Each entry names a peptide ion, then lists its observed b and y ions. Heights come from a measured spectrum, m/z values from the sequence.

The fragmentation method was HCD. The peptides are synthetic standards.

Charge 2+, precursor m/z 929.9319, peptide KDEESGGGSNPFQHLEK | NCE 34
1. 147.113 24 y1
2. 244.129 28 b2
3. 276.155 19 y2
4. 373.172 11 b3
5. 389.239 47 y3
6. 502.214 20 b4
7. 526.298 88 y4
8. 589.246 12 b5
9. 654.357 23 y5
10. 679.328 10 y13++
11. 703.289 11 b7
12. 735.816 45 b14++
13. 792.358 11 b15++
14. 808.371 11 y15++
15. 847.343 18 b9
16. 856.879 44 b16++
17. 865.884 25 y16++
18. 898.478 100 y7
19. 961.386 60 b10
20. 1012.521 14 y8
21. 1058.438 13 b11
22. 1156.575 12 y10
23. 1205.507 17 b12
24. 1213.596 24 y11
25. 1270.617 44 y12
26. 1333.566 62 b13
27. 1357.650 53 y13
28. 1470.624 23 b14
29. 1486.692 19 y14
30. 1615.735 12 y15
31. 1730.762 16 y16

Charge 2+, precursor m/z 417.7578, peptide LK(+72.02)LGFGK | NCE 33
1. 147.113 15 y1
2. 204.134 6 y2
3. 314.207 100 b2
4. 351.203 2 y3
5. 408.224 5 y4
6. 427.292 4 b3
7. 521.308 6 y5
8. 721.424 3 y6

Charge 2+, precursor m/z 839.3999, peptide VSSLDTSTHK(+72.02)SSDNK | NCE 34
1. 147.113 33 y1
2. 187.108 29 b2
3. 261.156 100 y2
4. 274.140 20 b3
5. 463.215 21 y4
6. 550.247 64 y5
7. 702.834 20 y12++
8. 746.350 44 y13++
9. 750.363 55 y6
10. 789.866 40 y14++
11. 887.422 40 y7
12. 988.469 50 y8
13. 1075.501 61 y9
14. 1128.553 29 b10
15. 1176.549 49 y10
16. 1291.576 88 y11
17. 1404.660 24 y12